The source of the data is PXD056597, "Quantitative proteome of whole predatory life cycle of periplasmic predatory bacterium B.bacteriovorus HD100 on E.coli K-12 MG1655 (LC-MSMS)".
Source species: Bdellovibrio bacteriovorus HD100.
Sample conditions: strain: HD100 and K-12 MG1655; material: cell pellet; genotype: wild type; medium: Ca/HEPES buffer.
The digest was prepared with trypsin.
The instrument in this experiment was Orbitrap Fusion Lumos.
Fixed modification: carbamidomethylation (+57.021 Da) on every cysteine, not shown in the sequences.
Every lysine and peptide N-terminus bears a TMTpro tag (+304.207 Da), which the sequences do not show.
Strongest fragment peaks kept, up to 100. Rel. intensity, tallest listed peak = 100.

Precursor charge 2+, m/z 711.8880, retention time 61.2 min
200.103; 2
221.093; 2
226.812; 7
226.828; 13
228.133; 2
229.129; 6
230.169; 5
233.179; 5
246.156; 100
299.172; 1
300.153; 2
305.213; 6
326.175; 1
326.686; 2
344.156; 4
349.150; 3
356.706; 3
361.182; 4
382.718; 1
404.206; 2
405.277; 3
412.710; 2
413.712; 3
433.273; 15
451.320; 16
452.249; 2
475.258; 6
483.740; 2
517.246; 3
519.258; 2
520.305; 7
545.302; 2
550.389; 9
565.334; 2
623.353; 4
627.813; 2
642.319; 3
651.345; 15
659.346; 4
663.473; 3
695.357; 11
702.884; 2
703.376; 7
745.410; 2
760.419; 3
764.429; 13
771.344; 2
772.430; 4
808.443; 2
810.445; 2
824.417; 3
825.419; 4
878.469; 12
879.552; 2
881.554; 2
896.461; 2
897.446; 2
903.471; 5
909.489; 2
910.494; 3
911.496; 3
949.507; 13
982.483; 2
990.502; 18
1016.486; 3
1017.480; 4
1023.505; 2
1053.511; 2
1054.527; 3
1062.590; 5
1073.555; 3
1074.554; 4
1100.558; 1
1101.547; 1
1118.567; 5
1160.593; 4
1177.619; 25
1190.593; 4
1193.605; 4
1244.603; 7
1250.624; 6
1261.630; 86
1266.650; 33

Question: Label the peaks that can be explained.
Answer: {"246.156": "y2", "361.182": "y3", "545.302": "y5", "659.346": "y6", "772.430": "y7", "903.471": "y8", "990.502": "y9", "433.273": "b1", "520.305": "b2", "651.345": "b3", "764.429": "b4", "878.469": "b5", "949.507": "b6", "1062.590": "b7", "1177.619": "b8", "229.129": "y2-NH3", "344.156": "y3-NH3", "642.319": "y6-NH3", "1160.593": "b8-NH3", "405.277": "a1", "623.353": "a3", "702.884": "p-H2O 2+", "703.376": "p-NH3 2+", "228.133": "LN internal", "299.172": "LNA internal", "300.153": "AID internal", "305.213": "whole tag"}

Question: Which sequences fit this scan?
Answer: QSMLNAIDAR
Confidence: 99%
Next best: none found
Probable second peptide in the scan: M[Oxidation]LSGDASAQASELVK, 3+, precursor 711.06. Ions: y1 451.320, y2 550.389, b2 565.334, y3 663.473, b5 824.417, y5 879.552, b7 982.483